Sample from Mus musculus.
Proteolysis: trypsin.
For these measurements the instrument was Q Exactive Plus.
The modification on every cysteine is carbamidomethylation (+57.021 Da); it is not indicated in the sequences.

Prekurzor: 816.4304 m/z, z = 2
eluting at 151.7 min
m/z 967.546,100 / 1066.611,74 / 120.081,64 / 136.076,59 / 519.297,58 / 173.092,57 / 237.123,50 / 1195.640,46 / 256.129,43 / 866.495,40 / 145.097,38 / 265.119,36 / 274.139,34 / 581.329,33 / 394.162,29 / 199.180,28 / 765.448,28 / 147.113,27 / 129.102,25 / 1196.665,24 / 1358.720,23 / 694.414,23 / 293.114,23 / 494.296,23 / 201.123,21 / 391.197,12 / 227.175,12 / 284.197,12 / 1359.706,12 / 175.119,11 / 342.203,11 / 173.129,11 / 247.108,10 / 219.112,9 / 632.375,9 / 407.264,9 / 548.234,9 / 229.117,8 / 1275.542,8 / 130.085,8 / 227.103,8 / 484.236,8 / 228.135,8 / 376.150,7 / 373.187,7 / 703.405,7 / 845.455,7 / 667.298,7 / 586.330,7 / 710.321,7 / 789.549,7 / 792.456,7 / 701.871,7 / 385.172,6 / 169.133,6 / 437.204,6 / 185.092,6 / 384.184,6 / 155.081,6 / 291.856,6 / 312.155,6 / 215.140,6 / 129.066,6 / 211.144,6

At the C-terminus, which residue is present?
The residue is lysine (K).

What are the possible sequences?
TATYEVTTALSSFLK 99%

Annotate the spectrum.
{"120.08": "immonium F", "129.10": "y1-H2O", "130.09": "y1-NH3", "136.08": "immonium Y", "145.10": "a2", "147.11": "y1", "155.08": "b2-H2O", "173.09": "b2", "173.13": "int(VT-CO)", "201.12": "int(VT)", "229.12": "int(EV)", "237.12": "int(TY-CO)", "247.11": "int(TY-H2O)", "256.13": "b3-H2O", "265.12": "int(TY)", "274.14": "b3", "293.11": "int(YE)", "376.15": "int(TYE-H2O)", "394.16": "int(TYE)", "407.26": "y3", "437.20": "b4", "494.30": "y4", "548.23": "b5-H2O", "581.33": "y5", "694.41": "y6", "765.45": "y7", "866.50": "y8", "967.55": "y9", "1066.61": "y10", "1358.72": "y12"}

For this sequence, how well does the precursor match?
The theoretical value, m/z 816.4300, yields a relative error of +0.5 ppm.

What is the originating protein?
Interferon-induced very large GTPase 1 (Gvin1, Q80SU7), residues 672 to 686.

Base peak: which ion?
The peak at m/z 967.546 is y9: the last 9 residues (TTALSSFLK), charge 1+.

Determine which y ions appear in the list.
y1, y3, y4, y5, y6, y7, y8, y9, y10 and y12.